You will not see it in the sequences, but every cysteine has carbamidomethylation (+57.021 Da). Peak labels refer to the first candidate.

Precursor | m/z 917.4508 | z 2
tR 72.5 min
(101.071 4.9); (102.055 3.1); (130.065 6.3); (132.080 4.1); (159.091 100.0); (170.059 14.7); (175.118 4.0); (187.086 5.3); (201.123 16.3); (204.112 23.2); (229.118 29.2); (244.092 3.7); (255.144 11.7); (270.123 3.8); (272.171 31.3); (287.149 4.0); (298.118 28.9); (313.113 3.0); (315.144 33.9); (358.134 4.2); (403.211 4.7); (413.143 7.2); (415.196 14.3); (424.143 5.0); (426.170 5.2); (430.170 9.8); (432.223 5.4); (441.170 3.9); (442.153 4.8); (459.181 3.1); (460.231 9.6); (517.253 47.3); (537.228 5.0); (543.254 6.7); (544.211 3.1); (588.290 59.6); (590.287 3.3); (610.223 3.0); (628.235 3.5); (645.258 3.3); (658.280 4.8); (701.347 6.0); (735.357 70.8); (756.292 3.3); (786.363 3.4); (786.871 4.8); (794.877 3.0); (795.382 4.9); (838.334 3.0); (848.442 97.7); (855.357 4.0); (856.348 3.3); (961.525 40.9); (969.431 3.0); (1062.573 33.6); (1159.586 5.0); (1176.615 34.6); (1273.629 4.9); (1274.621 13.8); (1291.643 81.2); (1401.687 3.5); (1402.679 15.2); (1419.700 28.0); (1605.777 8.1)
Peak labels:
- 159.091: immonium W
- 848.442: y(8)
- 1291.643: y(12)
- 735.357: y(7)
- 588.290: y(6)
- 517.253: y(5)
- 961.525: y(9)
- 1176.615: y(11)
- 315.144: int(WQ)
- 1062.573: y(10)
- 272.171: y(2)
- 229.118: b(2)
- 1419.700: y(13)
- 201.123: a(2)
- 1402.679: y(13)-NH3
- 415.196: b(3)
- 1274.621: y(12)-NH3
- 255.144: y(2)-NH3
- 430.170: int(WQD)
- 460.231: y(4)
- 1605.777: y(14)
- 543.254: b(4)
- 701.347: y(13)-H2O(2+)
- 1159.586: y(11)-NH3
- 101.071: immonium Q
- 795.382: y(14)-NH3(2+) 13C
- 1273.629: y(12)-H2O
- 658.280: b(5)
- 403.211: y(3)
- 358.134: int(QDN)
- 855.357: b(7)-H2O
- 287.149: int(WQ-CO)
- 175.118: y(1)
- 244.092: int(QD)
- 1401.687: y(13)-H2O
- 856.348: b(7)-NH3
- 102.055: immonium E
- 459.181: int(QDNT)
- 544.211: int(WQDN)
- 794.877: y(14)-NH3(2+)
- 969.431: b(8)-NH3
Peptide candidates: {"VEWQDNTILFAGGMPR": "99%"}
Mods: none
Molecular formula: C82H124N22O24S
Intensity explained: 85%
Bond coverage: 14 of 15
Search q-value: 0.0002
Protein: Lethal(2) giant larvae protein homolog 1-like isoform X1 (LOC116296285, A0A6P8I5D4)

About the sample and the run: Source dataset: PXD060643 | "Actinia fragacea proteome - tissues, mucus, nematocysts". The sample was taken from Actinia fragacea. Digestion protease: trypsin. Instrument = Q Exactive HF.